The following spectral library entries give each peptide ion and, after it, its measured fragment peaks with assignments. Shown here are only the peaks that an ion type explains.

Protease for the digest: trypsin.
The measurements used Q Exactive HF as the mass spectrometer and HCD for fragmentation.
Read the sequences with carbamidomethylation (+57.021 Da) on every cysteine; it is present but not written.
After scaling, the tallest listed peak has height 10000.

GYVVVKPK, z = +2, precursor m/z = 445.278
129.102,6104 y1-H2O+
130.086,722 y1-NH3+
136.076,4319 immonium Y
147.113,1458 y1+
171.149,1859 internal VV-CO
193.097,10000 a2+
199.144,1422 internal VV
221.092,4866 b2+
226.155,1190 y2-H2O+
228.171,1763 internal VK
235.144,471 internal YV-CO
244.165,4885 y2+
263.140,120 internal YV
285.702,200 y5++
292.166,119 a3+
298.212,592 internal VVV
320.160,1801 b3+
327.239,242 internal VVK
335.237,737 y6++
354.252,213 y3-H2O+
372.261,1833 y3+
419.231,260 b4+
426.308,179 internal VVVK
471.329,3254 y4+
570.397,5469 y5+
669.465,3682 y6+
Est. probability: 99%

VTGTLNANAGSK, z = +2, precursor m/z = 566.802
129.102,3025 y1-H2O+
130.086,611 y1-NH3+
131.082,514 internal TG-CO
141.066,416 internal TG-H2O
147.113,1602 y1+
159.076,1230 internal TG
173.128,7002 a2+
183.112,1080 b2-H2O+
187.145,1000 internal TL-CO
201.123,3938 b2+
215.139,690 internal TL
234.144,674 y2+
240.134,1382 b3-H2O+
242.114,708 internal TGT-H2O
260.124,991 internal TGT
291.165,1141 y3+
341.181,692 b4-H2O+
359.193,369 b4+
362.201,1531 y4+
373.209,385 internal TGTL
429.229,870 y9-H2O++
457.734,887 y10-H2O++
459.222,460 y5-NH3+
476.247,2036 y5+
508.263,1194 y11-H2O++
517.266,478 y11++
547.282,2839 y6+
557.794,585 p-H2O++
558.282,506 p-NH3++
644.293,944 y7-NH3+
661.324,8149 y7+
757.380,410 y8-NH3+
774.411,4404 y8+
875.454,1411 y9+
914.473,1207 y10-H2O+
915.451,957 y10-NH3+
932.478,10000 y10+
1015.504,731 y11-H2O+
1033.523,2754 y11+
Est. probability: 99%

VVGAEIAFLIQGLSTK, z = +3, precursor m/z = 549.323
120.081,10000 immonium F
129.066,1653 internal GA
129.102,2025 y1-H2O+
130.086,1221 y1-NH3+
147.113,2789 y1+
159.092,1705 y3-H2O++
171.149,7476 a2+
199.145,1930 b2+
233.165,988 internal FL-CO
242.150,1203 internal IQ
248.162,1752 y2+
256.164,623 b3+
258.108,2198 internal GAE
261.158,621 internal FL
299.172,1283 internal IQG
314.172,832 internal AEI
327.204,653 b4+
332.199,837 internal IAF
335.193,3628 y3+
357.178,1289 internal VGAE
448.275,1113 y4+
456.242,1415 b5+
505.298,6946 y5+
569.328,1412 b6+
615.348,1795 y6-H2O+
616.331,5408 y6-NH3+
633.356,7391 y6+
640.363,2574 b7+
746.441,8241 y7+
787.437,2187 b8+
859.522,2877 y8+
1006.592,2526 y9+
1077.626,1519 y10+
Est. probability: 99%

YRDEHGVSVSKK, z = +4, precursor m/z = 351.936
129.102,10000 y1-H2O+
130.086,2062 y1-NH3+
136.076,1418 immonium Y
147.113,2795 y1+
181.624,1034 y3++
216.134,2286 internal SK
275.207,874 y2+
362.239,4141 y3+
379.664,8228 b6++
429.199,3191 b7++
435.197,2096 b3+
463.709,5962 b8-H2O++
472.715,3525 b8++
548.339,1324 y5+
564.242,1184 b4+
701.309,910 b5+
758.324,2382 b6+
Est. probability: 99%